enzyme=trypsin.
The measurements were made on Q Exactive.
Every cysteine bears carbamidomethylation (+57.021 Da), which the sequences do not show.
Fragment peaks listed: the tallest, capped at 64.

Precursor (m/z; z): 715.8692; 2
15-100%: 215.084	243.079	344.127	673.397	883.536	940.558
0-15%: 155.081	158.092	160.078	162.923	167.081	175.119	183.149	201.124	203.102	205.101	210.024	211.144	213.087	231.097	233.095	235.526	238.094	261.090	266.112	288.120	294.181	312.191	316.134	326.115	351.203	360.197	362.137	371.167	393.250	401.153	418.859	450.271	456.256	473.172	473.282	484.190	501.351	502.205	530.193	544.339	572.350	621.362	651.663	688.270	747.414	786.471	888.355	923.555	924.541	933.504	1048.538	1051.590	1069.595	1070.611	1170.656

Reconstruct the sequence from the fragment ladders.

The uncharged mass of the precursor at m/z 715.8692 (2+) is 1429.724 Da.

From a start of water plus a proton (19.018), the y ions read from the C-terminal end:
y1 175.119: +156.101 = R
y3 360.197: +185.078 = possibly A + N, or G + Q (order not shown)
y4 473.282: +113.085 = L/I
y5 572.350: +99.068 = V
y6 673.397: +101.047 = T
y7 786.471: +113.074 = L/I
y8 883.536: +97.065 = P
y9 940.558: +57.022 = G
y10 1069.595: +129.037 = E
y11 1170.656: +101.061 = T
Step from the final y ion to the whole peptide (MH+): 260.08 = possibly E + M (order not shown)

The b series is read from the N-terminus and starts from a proton (1.007):
b2 261.090: +260.083 = possibly E + M (order not shown)
b3 362.137: +101.047 = T

What the steps support is (260.083 Da)TEGPLTVL(185.078 Da)R; they leave the rest open. Leu and Ile weigh the same, so both are written L.

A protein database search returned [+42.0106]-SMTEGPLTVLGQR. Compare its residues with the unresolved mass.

Gap 260.083 -> [+42.0106]-SM (260.083)
Gap 185.078 -> GQ (185.080)
Its calculated mass is 1429.724 Da, and the precursor gives 1429.724.

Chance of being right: 0.99
Explained peaks:
175.119 y1
360.197 y3
473.282 y4
572.350 y5
673.397 y6
786.471 y7
883.536 y8
940.558 y9
1069.595 y10
1170.656 y11
261.090 b2
362.137 b3
158.092 y1-NH3
456.256 y4-NH3
1051.590 y10-H2O
243.079 b2-H2O
344.127 b3-H2O
473.172 b4-H2O
530.193 b5-H2O
233.095 a2
155.081 internal GP
183.149 internal PL-CO
201.124 internal TV
203.102 internal TE-CO
211.144 internal PL
213.087 internal TE-H2O
231.097 internal TE
288.120 internal TEG
294.181 internal PLT-H2O
312.191 internal PLT